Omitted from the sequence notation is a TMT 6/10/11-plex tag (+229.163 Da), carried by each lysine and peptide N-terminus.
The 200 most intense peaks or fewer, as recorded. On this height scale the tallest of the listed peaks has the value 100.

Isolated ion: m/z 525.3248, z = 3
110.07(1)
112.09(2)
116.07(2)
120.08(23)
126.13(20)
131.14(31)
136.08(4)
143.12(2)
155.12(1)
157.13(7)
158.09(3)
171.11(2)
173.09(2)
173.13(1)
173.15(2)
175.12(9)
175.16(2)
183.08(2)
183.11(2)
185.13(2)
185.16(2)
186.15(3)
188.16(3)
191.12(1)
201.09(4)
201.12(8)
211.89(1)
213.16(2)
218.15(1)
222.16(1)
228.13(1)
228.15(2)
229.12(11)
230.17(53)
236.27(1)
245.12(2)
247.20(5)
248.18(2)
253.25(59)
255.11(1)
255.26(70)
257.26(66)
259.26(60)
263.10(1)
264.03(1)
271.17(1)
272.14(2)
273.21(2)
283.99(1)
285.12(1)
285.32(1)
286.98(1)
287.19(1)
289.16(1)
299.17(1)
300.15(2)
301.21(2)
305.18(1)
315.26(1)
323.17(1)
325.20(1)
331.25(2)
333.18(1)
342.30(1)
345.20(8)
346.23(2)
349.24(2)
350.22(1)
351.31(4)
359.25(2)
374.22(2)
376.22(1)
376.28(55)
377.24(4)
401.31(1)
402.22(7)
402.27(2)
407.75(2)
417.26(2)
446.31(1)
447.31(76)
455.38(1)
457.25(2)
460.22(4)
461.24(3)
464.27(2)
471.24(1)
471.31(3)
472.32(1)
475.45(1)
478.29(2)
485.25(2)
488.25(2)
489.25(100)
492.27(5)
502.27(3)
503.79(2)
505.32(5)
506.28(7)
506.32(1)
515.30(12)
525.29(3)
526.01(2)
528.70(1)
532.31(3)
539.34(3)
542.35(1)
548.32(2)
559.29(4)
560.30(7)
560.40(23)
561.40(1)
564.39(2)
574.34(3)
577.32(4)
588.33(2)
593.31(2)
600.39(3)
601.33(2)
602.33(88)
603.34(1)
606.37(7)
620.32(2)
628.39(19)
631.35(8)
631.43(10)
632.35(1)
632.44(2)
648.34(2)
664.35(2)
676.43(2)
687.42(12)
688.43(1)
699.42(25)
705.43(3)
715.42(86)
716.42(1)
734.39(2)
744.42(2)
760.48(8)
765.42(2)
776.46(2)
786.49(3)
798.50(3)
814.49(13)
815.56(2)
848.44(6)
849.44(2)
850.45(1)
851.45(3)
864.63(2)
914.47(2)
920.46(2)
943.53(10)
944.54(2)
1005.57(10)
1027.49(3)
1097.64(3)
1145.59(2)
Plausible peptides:
* GSDILVEAIAK	secure
Mods: only the fixed ones | Monoisotopic mass: 1572.9493 Da | Share of listed intensity explained: 51% | Bond coverage: 10 of 10
Identified fragments: [(376.28, "y1"), (447.31, "y2"), (560.40, "y3"), (631.43, "y4"), (760.48, "y5"), (287.19, "b1"), (374.22, "b2"), (489.25, "b3"), (602.33, "b4"), (715.42, "b5"), (814.49, "b6"), (943.53, "b7"), (359.25, "y1-NH3"), (471.24, "b3-H2O"), (346.23, "a2"), (574.34, "a4"), (687.42, "a5"), (786.49, "a6"), (157.13, "AI-CO internal"), (173.09, "EA-CO internal"), (183.08, "EA-H2O internal"), (185.13, "AI internal"), (185.16, "LV-CO internal"), (201.09, "EA internal"), (201.12, "DI-CO internal"), (213.16, "LV internal"), (229.12, "DI internal"), (300.15, "VEA internal"), (230.17, "cleaved tag"), (126.13, "reporter ion"), (131.14, "reporter ion"), (561.40, "y3 isotope"), (603.34, "b4 isotope"), (632.44, "y4 isotope"), (688.43, "a5 isotope"), (716.42, "b5 isotope"), (944.54, "b7 isotope")]

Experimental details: The sample material stems from Lathyrus oleraceus subsp. oleraceus. Conditions of this sample: material: seed protein isolate. The digestion used trypsin. Tandem mass spectra were obtained on Q Exactive.